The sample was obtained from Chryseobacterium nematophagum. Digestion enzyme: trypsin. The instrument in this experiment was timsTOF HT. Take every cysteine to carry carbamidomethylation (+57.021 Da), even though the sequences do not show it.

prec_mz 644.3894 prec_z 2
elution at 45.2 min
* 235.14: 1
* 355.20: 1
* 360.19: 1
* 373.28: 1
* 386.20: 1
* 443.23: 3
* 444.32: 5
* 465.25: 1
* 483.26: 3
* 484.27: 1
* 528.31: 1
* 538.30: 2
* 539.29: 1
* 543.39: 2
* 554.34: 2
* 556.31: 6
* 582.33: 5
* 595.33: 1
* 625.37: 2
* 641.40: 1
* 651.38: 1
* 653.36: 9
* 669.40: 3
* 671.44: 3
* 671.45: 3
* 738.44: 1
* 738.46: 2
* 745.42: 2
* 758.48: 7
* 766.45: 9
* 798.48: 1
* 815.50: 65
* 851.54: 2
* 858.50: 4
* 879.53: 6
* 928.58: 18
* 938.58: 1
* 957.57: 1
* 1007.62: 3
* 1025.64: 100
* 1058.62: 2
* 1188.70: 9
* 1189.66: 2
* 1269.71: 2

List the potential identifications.
VYPIGSQVALLK (0.99)

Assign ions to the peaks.
235.14 [a2], 355.20 [int. PIGS], 360.19 [b3], 373.28 [y3], 386.20 [int. IGSQ], 444.32 [y4], 483.26 [int. PIGSQ], 543.39 [y5], 582.33 [int. PIGSQV], 671.45 [y6], 758.48 [y7], 798.48 [y8-NH3], 815.50 [y8], 928.58 [y9], 1007.62 [y10-H2O], 1025.64 [y10], 1188.70 [y11]
Looks chimeric with: VMTVLDIVKDR, 2+, precursor 644.87. Ions: 745.42 [y6], 858.50 [y7], 957.57 [y8], 1058.62 [y9], 1189.66 [y10]